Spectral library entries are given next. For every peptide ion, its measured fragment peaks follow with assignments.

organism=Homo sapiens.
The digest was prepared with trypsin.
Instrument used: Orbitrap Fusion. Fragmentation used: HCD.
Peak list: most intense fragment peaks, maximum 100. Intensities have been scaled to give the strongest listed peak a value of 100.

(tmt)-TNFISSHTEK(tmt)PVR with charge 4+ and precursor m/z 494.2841
'120.080' '100.0' (imm F)
'136.076' '9.1'
'157.108' '3.2' (y1-H2O)
'157.132' '3.5'
'158.092' '8.9' (y1-NH3)
'173.149' '4.8'
'175.119' '39.6' (y1)
'184.096' '4.7'
'186.200' '3.8'
'193.107' '3.0'
'220.964' '3.9'
'225.098' '7.5' (SH internal)
'226.264' '19.7'
'230.170' '40.5' (tag ion)
'248.179' '24.4'
'264.110' '4.0'
'303.224' '4.9' (a1)
'312.126' '3.4'
'326.170' '3.8'
'331.218' '12.9' (b1)
'343.252' '3.9'
'345.197' '5.0'
'354.211' '8.4' (y3-NH3)
'359.883' '7.7'
'364.752' '10.5' (y4^2)
'365.889' '5.6' (y7^3)
'366.224' '5.9' (y7^3 13C)
'371.238' '6.5' (y3)
'376.273' '15.4'
'416.261' '5.7'
'417.261' '7.1' (a2)
'418.244' '4.0'
'429.273' '7.8' (y5^2)
'445.260' '97.2' (b2)
'461.766' '3.2'
'462.795' '23.6'
'471.770' '4.0'
'473.254' '10.1'
'479.797' '36.2' (y6^2)
'484.789' '3.6'
'485.297' '3.5'
'488.293' '4.7'
'502.818' '4.0'
'531.303' '5.2'
'539.316' '5.9' (y7-H2O^2)
'544.802' '4.8'
'548.327' '20.0' (y7^2)
'564.333' '43.9' (a3)
'588.343' '5.8'
'591.842' '12.4' (y8^2)
'592.328' '79.3' (b3)
'592.838' '3.9'
'604.333' '12.4'
'617.349' '4.9'
'618.336' '9.2'
'625.341' '3.6'
'626.353' '12.7' (y9-H2O^2)
'630.327' '4.4'
'635.356' '42.4' (y9^2)
'661.377' '8.5'
'662.379' '8.7'
'663.384' '11.6'
'691.900' '3.8' (y10^2)
'701.412' '4.0'
'705.404' '7.7'
'774.429' '6.2' (b5-H2O)
'834.453' '3.7'
'861.459' '4.3' (b6-H2O)
'879.473' '5.5' (b6)
'880.496' '3.4'
'899.478' '4.2'
'941.547' '4.3'
'970.404' '3.4'
'1111.580' '5.7'
'1113.577' '6.5'
'1114.587' '6.8'
'1115.585' '10.6'
'1994.971' '3.9'
Est. probability: 99%

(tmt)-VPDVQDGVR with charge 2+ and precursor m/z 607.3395
'136.076' '1.7'
'158.092' '9.7' (y1-NH3)
'168.590' '1.2'
'173.149' '5.5'
'175.099' '1.9'
'175.118' '30.9' (y1)
'175.156' '2.4'
'176.159' '3.2'
'186.152' '3.8'
'188.159' '3.3'
'213.087' '6.3' (PD internal)
'226.250' '2.8'
'226.281' '6.9'
'227.640' '1.1'
'229.164' '1.5'
'230.169' '100.0' (tag ion)
'244.092' '2.6' (QD internal)
'268.091' '1.4'
'268.354' '1.4'
'296.172' '4.3'
'300.239' '2.3'
'301.115' '2.1' (QDG internal)
'301.242' '49.6' (a1)
'312.153' '3.9' (PDV internal)
'314.181' '5.1' (y3-NH3)
'329.187' '2.5'
'329.238' '44.7' (b1)
'330.237' '2.4'
'331.208' '73.1' (y3)
'343.160' '1.9' (DVQ internal)
'354.176' '1.4'
'355.159' '1.7'
'359.211' '4.1'
'372.185' '1.4'
'376.274' '8.6'
'379.732' '5.0'
'383.116' '1.8'
'429.211' '3.9' (y4-NH3)
'440.212' '3.5' (PDVQ internal)
'446.235' '3.1' (y4)
'450.253' '6.9'
'458.281' '6.4'
'472.248' '1.7'
'486.245' '3.4'
'487.309' '2.7'
'504.334' '8.0'
'505.322' '1.7'
'541.317' '27.8' (b3)
'550.763' '1.6'
'555.239' '5.2' (PDVQD internal)
'557.269' '1.6' (y5-NH3)
'571.363' '10.2'
'594.251' '1.4'
'617.415' '3.3'
'640.391' '7.1' (b4)
'658.401' '1.7'
'673.359' '34.8' (y6)
'683.331' '1.6'
'701.146' '1.4'
'768.442' '2.5' (b5)
'788.387' '4.0' (y7)
'868.416' '3.4' (y8-NH3)
'883.467' '8.2' (b6)
'885.441' '52.6' (y8)
'940.497' '6.7' (b7)
'941.482' '3.6'
'984.509' '3.6'
'1039.540' '2.6'
'1041.521' '1.9'
'1042.534' '2.8'
'1055.547' '8.9'
'1056.553' '9.9'
'1058.555' '14.1'
'1059.546' '15.0'
Est. probability: 99%

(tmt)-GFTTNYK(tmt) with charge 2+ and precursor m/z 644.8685
'136.076' '5.0' (imm Y)
'155.126' '3.3'
'158.136' '1.7'
'173.149' '5.7'
'175.119' '6.4'
'175.157' '6.9'
'186.153' '4.1'
'188.160' '7.3'
'219.149' '2.9'
'226.256' '12.0'
'226.288' '7.2'
'229.168' '7.8'
'230.170' '100.0' (tag ion)
'232.141' '2.9'
'239.115' '1.7'
'248.179' '4.4'
'287.192' '15.0' (b1)
'289.207' '2.6'
'313.242' '2.7'
'315.260' '2.5'
'317.203' '3.8'
'343.254' '4.5'
'375.273' '2.9'
'376.275' '50.9' (y1)
'406.264' '7.8' (a2)
'431.229' '2.1'
'432.228' '20.0'
'434.259' '9.6' (b2)
'444.301' '4.4'
'447.316' '10.4'
'486.723' '3.1'
'489.358' '6.4'
'503.295' '2.4'
'507.310' '3.6' (a3)
'531.297' '6.8'
'535.305' '7.9' (b3)
'539.335' '9.0' (y2)
'542.366' '2.0'
'543.369' '5.8'
'546.383' '9.0'
'560.397' '4.2'
'589.298' '2.8'
'591.295' '2.6'
'594.320' '2.3'
'608.358' '3.6' (a4)
'622.854' '3.8'
'623.373' '2.2'
'631.428' '6.1'
'632.346' '3.3'
'635.857' '3.0' (parent-H2O^2)
'636.351' '11.4' (b4)
'647.390' '10.9'
'653.377' '10.4' (y3)
'660.340' '16.4'
'703.385' '3.7'
'722.410' '2.8'
'730.379' '2.9'
'731.374' '20.8'
'748.436' '2.9'
'750.402' '12.5' (b5)
'751.392' '5.0'
'754.422' '6.2' (y4)
'760.472' '4.2'
'816.469' '2.8'
'844.460' '12.4'
'855.475' '8.4' (y5)
'859.542' '5.0'
'885.467' '6.4' (a6)
'913.458' '6.2' (b6)
'915.497' '6.1'
'930.464' '3.4'
'931.479' '6.6'
'948.561' '5.7'
'1059.564' '7.6'
'1061.602' '4.1'
'1087.577' '2.7'
'1088.590' '5.1'
'1113.584' '2.7'
'1114.590' '3.0'
'1115.589' '6.3'
'1116.606' '2.9'
'1117.598' '3.9'
'1130.317' '2.1'
'1130.599' '11.6'
'1131.599' '26.6'
'1132.612' '33.7'
'1133.623' '37.1'
Est. probability: 99%

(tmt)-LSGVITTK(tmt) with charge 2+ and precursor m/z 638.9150
'120.080' '2.1'
'124.087' '3.2'
'125.071' '1.1'
'136.076' '3.3'
'153.066' '2.1'
'156.123' '1.7'
'159.092' '1.8'
'171.076' '1.4'
'173.149' '2.8'
'175.118' '1.6'
'175.156' '2.8'
'176.159' '3.4'
'185.833' '1.1'
'186.152' '2.3'
'188.159' '4.4'
'198.087' '1.3'
'199.107' '1.6'
'200.103' '3.7'
'205.421' '1.1'
'210.089' '1.1'
'226.271' '10.0'
'227.102' '4.4'
'229.166' '1.8'
'230.170' '100.0' (tag ion)
'248.181' '4.5'
'273.210' '1.3'
'301.206' '2.9'
'313.244' '3.3'
'315.259' '7.4' (a1)
'330.270' '1.9'
'333.215' '7.6'
'343.254' '10.0' (b1)
'358.143' '1.5'
'361.210' '11.3'
'366.199' '2.5'
'366.704' '2.7'
'376.276' '13.2' (y1)
'393.232' '2.6'
'427.159' '1.2'
'430.286' '4.2' (b2)
'462.256' '1.2'
'473.326' '2.9'
'477.322' '4.7' (y2)
'487.306' '8.3' (b3)
'488.316' '2.8'
'547.274' '5.1'
'558.380' '7.8' (a4)
'578.370' '11.0' (y3)
'579.388' '1.5'
'586.375' '10.6' (b4)
'616.893' '1.6'
'617.422' '1.3'
'624.364' '2.5'
'629.899' '2.4'
'660.357' '7.2'
'661.357' '8.0'
'671.464' '1.6' (a5)
'691.454' '8.0' (y4)
'699.457' '7.5' (b5)
'718.356' '1.6'
'731.395' '6.7'
'732.399' '8.7'
'733.385' '2.2'
'734.408' '1.2'
'759.369' '1.3'
'800.504' '4.1' (b6)
'805.379' '3.4'
'828.450' '1.3'
'847.541' '4.6' (y6)
'860.457' '4.0'
'887.530' '1.5'
'919.575' '1.3'
'931.496' '1.6'
'934.581' '10.1' (y7)
'935.541' '2.5'
'1047.658' '2.8'
'1101.669' '2.0'
'1104.668' '1.5'
'1117.628' '1.8'
'1118.694' '7.2'
'1119.695' '13.4'
Est. probability: 99%

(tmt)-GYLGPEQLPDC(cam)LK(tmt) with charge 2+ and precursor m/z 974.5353
'136.075' '3.2' (imm Y)
'159.134' '1.6'
'173.149' '2.4'
'175.156' '3.9'
'186.152' '3.2'
'188.159' '4.6'
'213.086' '2.0' (PD internal)
'214.155' '2.2'
'226.236' '1.6'
'226.254' '4.7'
'226.286' '6.4'
'227.102' '4.0' (PE internal)
'229.166' '3.1'
'230.170' '71.9' (tag ion)
'248.180' '2.9'
'259.196' '5.8' (a1)
'282.109' '1.6'
'284.124' '3.9' (GPE internal)
'287.191' '31.8' (b1)
'301.150' '2.7'
'345.120' '2.2'
'351.202' '1.8'
'355.161' '9.0' (PEQ internal)
'373.116' '6.5' (PDC(cam) internal)
'376.275' '35.2' (y1)
'395.187' '1.6'
'412.181' '4.1' (GPEQ internal)
'422.259' '32.2' (a2)
'449.256' '3.4'
'450.254' '66.4' (b2)
'458.208' '2.1'
'468.245' '3.1' (PEQL internal)
'473.329' '2.0'
'480.249' '2.0'
'486.200' '3.3' (LPDC(cam) internal)
'489.360' '10.7' (y2)
'519.351' '1.8'
'525.263' '3.1'
'535.343' '19.1' (a3)
'562.347' '1.7'
'563.338' '44.4' (b3)
'576.372' '2.1'
'592.362' '1.9' (a4)
'593.331' '1.5'
'620.359' '41.6' (b4)
'620.487' '2.6'
'632.292' '2.1'
'643.302' '1.7'
'649.388' '49.6' (y3)
'703.329' '2.1'
'704.348' '6.2'
'705.341' '3.3'
'706.354' '3.7'
'707.346' '2.0'
'710.004' '1.6'
'717.418' '2.1' (b5)
'764.404' '6.6' (y4)
'817.437' '2.2'
'818.460' '10.0' (a6)
'819.450' '2.5'
'820.429' '1.6'
'843.465' '3.0' (y5-H2O)
'846.455' '23.7' (b6)
'860.459' '3.0'
'861.468' '100.0' (y5)
'928.500' '2.4'
'930.463' '1.6'
'931.486' '2.0'
'946.518' '15.0'
'965.531' '3.6' (parent-H2O^2)
'966.029' '5.2' (parent-NH3^2)
'979.434' '1.6'
'1043.597' '3.1'
'1059.599' '10.7' (a8)
'1084.596' '2.8' (y7-H2O)
'1085.577' '6.1' (y7-NH3)
'1086.597' '2.8'
'1087.595' '30.7' (b8)
'1102.609' '9.3' (y7)
'1231.637' '2.3' (y8)
'1299.671' '11.9' (b10)
'1328.699' '12.5' (y9)
'1368.707' '2.9' (y10-NH3)
'1385.721' '19.5' (y10)
'1431.731' '1.9'
'1459.697' '2.8' (b11)
'1498.814' '5.9' (y11)
'1499.792' '3.2'
'1572.792' '2.4' (b12)
'1573.790' '2.8' (b12 13C)
'1661.858' '1.8' (y12)
'1718.903' '3.7'
'1719.880' '1.5'
'1772.936' '2.0'
'1773.922' '3.3'
'1774.889' '2.6'
'1789.919' '3.9'
'1790.951' '16.1'
Est. probability: 99%

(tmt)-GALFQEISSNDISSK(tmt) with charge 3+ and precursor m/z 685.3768
'120.080' '49.8' (imm F)
'136.075' '9.1'
'147.076' '2.9' (SS-CO internal)
'157.060' '4.2' (SS-H2O internal)
'165.102' '4.3'
'169.132' '8.5'
'175.071' '4.7' (SS internal)
'175.156' '2.7'
'183.111' '3.8' (IS-H2O internal)
'185.054' '2.6'
'186.153' '2.0'
'197.128' '11.0'
'201.123' '9.7' (IS internal)
'202.081' '6.8' (SN internal)
'215.138' '4.6'
'226.265' '11.8'
'229.165' '2.0'
'230.076' '8.2' (ND internal)
'230.140' '2.0'
'230.169' '40.6' (tag ion)
'240.098' '3.2' (QE-H2O internal)
'241.082' '6.8'
'248.180' '18.1'
'258.107' '9.0' (QE internal)
'276.132' '7.7' (FQ internal)
'287.191' '3.3' (b1)
'289.114' '3.2' (SSN internal)
'298.139' '2.9'
'300.082' '3.1'
'308.161' '2.2'
'309.693' '6.2'
'312.155' '3.4'
'317.108' '9.9' (SND internal)
'318.207' '3.9'
'330.232' '2.9' (a2)
'343.253' '2.1'
'358.227' '18.0' (b2)
'367.158' '2.1'
'369.106' '2.2'
'373.722' '7.0'
'376.274' '31.8' (y1)
'385.172' '2.8'
'387.115' '2.7'
'388.148' '3.7'
'404.140' '11.8' (SSND internal)
'415.293' '2.2'
'438.246' '4.1'
'443.317' '8.6' (a3)
'444.308' '2.8'
'454.192' '2.3'
'463.308' '32.3' (y2)
'470.310' '3.2'
'471.311' '79.2' (b3)
'472.202' '3.9'
'473.327' '2.2'
'485.328' '5.5'
'489.361' '3.0'
'514.315' '2.1'
'515.308' '2.2'
'517.225' '2.3'
'532.327' '2.9' (y3-H2O)
'549.334' '4.4'
'550.338' '100.0' (y3)
'557.380' '2.1'
'572.322' '16.3'
'590.391' '9.9'
'617.384' '3.0'
'618.378' '57.2' (b4)
'631.360' '4.1'
'632.385' '8.2'
'635.401' '6.8'
'636.412' '2.2'
'657.410' '5.6'
'663.420' '26.6' (y4)
'718.446' '8.5' (a5)
'719.436' '3.7'
'745.433' '2.1'
'746.437' '47.2' (b5)
'769.453' '2.3'
'778.446' '16.9' (y5)
'794.422' '2.8'
'795.428' '6.9'
'831.480' '3.0'
'847.487' '15.2' (a6)
'858.453' '4.5' (b6-NH3)
'874.481' '3.9' (y6-H2O)
'875.480' '85.1' (b6)
'892.489' '7.6' (y6)
'908.515' '2.5'
'909.512' '4.3'
'960.565' '3.4' (a7)
'961.543' '2.4'
'962.492' '4.4' (y7-NH3)
'979.526' '8.3' (y7)
'988.562' '12.7' (b7)
'1031.504' '2.3'
'1049.527' '5.5' (y8-NH3)
'1066.554' '13.6' (y8)
'1075.594' '4.6' (b8)
'1391.700' '3.7' (b11)
Est. probability: 99%